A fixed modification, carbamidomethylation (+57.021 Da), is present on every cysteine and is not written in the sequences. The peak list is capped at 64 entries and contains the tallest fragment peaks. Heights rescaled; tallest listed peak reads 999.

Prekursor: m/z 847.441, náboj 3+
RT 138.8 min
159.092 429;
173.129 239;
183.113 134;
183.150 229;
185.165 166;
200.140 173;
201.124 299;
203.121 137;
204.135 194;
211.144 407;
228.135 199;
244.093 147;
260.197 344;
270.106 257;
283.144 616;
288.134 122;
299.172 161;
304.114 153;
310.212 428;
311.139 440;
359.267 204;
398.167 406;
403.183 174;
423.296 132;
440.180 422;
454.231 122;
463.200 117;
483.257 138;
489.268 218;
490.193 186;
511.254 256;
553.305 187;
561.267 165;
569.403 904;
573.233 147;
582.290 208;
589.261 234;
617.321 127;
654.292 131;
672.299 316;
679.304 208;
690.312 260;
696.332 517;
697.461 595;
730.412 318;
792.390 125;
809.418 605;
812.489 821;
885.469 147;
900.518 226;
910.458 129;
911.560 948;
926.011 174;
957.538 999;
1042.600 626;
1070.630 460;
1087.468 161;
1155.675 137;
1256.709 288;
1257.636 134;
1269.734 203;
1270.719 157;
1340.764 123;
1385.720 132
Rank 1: VTSDWTPGDQLANLMVDGAPLVLK 99%
Modified residues: none; Molecular formula: C113H182N28O36S; Intensity explained: 52%; Bonds covered: 15 of 23; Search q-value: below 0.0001; From protein: Propionyl-CoA carboxylase alpha chain (pccA, Q5LUF3); Position in protein: 547-570; Organism: Ruegeria pomeroyi; Order taken from the database: V1-T2, S3-D4, P7-Q10, G18-A19, P20-L21, L23-K24
Peak identities: 159.092 = imm. W | 173.129 = a2 | 183.113 = b2-H2O | 201.124 = b2 | 244.093 = int DGA | 260.197 = y2 | 299.172 = int LAN | 304.114 = int TSD | 310.212 = int PLV | 359.267 = y3 | 398.167 = int PGDQ | 403.183 = b4 | 423.296 = int PLVL | 490.193 = int TSDW | 511.254 = int PGDQL | 561.267 = a5 | 569.403 = y5 | 582.290 = int PGDQLA | 589.261 = b5 | 672.299 = b6-H2O | 690.312 = b6 | 697.461 = y7 | 812.489 = y8 | 911.560 = y9 | 926.011 = y18++ | 1042.600 = y10 | 1087.468 = b10 | 1155.675 = y11 | 1269.734 = y12 | 1340.764 = y13

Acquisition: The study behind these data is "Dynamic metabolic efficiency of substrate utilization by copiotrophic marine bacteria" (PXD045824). Species in the dataset: Alteromonas macleodii and Ruegeria pomeroyi DSS-3. Recorded for this sample: strain: DSS-3; material: cells; medium: acetate. Digest: trypsin. Run on Orbitrap Fusion.